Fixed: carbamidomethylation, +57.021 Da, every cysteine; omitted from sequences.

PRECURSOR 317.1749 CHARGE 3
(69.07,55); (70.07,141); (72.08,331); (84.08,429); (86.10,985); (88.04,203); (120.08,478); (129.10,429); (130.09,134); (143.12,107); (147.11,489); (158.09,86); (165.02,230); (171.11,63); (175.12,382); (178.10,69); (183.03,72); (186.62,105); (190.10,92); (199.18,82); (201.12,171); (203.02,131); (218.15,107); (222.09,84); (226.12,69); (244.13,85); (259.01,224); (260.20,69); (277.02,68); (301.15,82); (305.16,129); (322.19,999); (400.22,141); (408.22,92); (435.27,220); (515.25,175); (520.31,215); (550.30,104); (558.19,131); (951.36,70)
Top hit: KN(+0.98)GVDIFR
Match confidence: 0.99
Chemical formula: C42H68N12O13 | Calculated mass: 948.5029 Da | Intensity explained: 59% | Cleavages seen: 6 of 7 | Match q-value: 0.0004 | Source protein: Pyruvate carboxylase (SMACR_05967, A0A8S8ZUM7) | Neutral mass: 948.503 Da
Identified fragments: 322.19 (y2+); 86.10 (imm. L/I); 120.08 (imm. F); 84.08 (imm. K-NH3); 175.12 (y1+); 72.08 (imm. V); 435.27 (y3+); 88.04 (imm. D); 515.25 (b5+); 400.22 (b4+); 305.16 (y2-NH3+); 550.30 (y4+); 158.09 (y1-NH3+); 244.13 (b2+); 301.15 (b3+); 226.12 (b2-H2O+)

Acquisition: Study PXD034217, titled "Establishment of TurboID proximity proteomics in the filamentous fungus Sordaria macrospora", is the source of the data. The sample was obtained from Sordaria macrospora. Experimental condition: material: mycelium; medium: Sordaria Westergaard's medium with 50 nM biotin and 40 mg/L arginine; time: 4 days growth; treatment: biotin boost 10 µM, 30 min; extract: biotin affinity purification (Strep-Tactin). The peptides come from proteins digested with trypsin. Data acquired on Q Exactive HF. Fragments with a clear isotope pattern were recalculated as singly charged ions.